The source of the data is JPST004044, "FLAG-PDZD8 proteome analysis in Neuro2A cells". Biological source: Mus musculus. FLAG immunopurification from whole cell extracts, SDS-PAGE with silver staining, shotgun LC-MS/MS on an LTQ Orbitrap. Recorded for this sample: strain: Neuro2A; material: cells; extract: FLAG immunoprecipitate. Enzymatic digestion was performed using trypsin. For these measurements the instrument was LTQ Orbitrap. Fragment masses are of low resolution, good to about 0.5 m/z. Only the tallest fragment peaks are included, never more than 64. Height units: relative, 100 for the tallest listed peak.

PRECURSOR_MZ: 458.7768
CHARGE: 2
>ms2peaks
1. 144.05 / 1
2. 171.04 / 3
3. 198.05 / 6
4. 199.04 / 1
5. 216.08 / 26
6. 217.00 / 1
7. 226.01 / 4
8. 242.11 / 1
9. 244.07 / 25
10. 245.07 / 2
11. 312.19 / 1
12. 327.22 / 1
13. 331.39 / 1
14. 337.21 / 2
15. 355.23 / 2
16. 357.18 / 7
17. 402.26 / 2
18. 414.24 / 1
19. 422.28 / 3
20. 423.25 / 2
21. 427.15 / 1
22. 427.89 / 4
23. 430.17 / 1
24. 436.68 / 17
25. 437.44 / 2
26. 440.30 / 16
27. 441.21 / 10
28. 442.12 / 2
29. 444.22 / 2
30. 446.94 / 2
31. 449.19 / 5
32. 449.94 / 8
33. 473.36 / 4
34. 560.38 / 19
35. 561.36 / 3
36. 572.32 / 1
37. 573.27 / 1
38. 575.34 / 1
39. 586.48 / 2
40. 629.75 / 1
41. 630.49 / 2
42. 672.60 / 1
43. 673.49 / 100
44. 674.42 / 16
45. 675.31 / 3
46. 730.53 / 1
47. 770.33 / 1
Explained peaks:
ion	m/z
y5	473.36
y6	560.38
y7	673.49
b2	244.07
b3	357.18
b4	444.22
b6	586.48
b2-H2O	226.01
a2	216.08
prec-H2O++	449.94
y6 isotope	561.36
y7 isotope	674.42
First choice: [Carbamidomethyl]-SVLSAALAK
Confidence: 60%